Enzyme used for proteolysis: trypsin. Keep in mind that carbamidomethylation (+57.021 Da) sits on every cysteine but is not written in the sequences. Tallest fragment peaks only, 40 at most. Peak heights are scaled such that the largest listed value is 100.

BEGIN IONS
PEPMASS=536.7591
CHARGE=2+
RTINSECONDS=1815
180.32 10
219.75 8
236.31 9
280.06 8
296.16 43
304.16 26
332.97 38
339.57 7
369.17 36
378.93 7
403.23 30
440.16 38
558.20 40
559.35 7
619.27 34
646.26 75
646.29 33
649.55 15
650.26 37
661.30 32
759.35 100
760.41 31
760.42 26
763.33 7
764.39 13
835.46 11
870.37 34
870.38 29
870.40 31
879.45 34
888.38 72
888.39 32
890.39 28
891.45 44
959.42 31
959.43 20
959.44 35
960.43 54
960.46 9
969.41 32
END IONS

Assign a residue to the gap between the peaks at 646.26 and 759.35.
Delta = 113.09; match: leucine or isoleucine (L/I) (residue mass 113.08).

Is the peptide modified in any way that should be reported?
Yes. Mods: phosphorylation on Y5.

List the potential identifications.
LAELY[+79.9663]VER
Confidence in the match: 99%
Alternatives: none in contention

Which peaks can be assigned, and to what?
759.35 y5+, 646.26 y4+, 296.16 b3-H2O+, 888.39 y6+, 403.23 y3+, 870.38 y6-H2O+, 959.43 y7+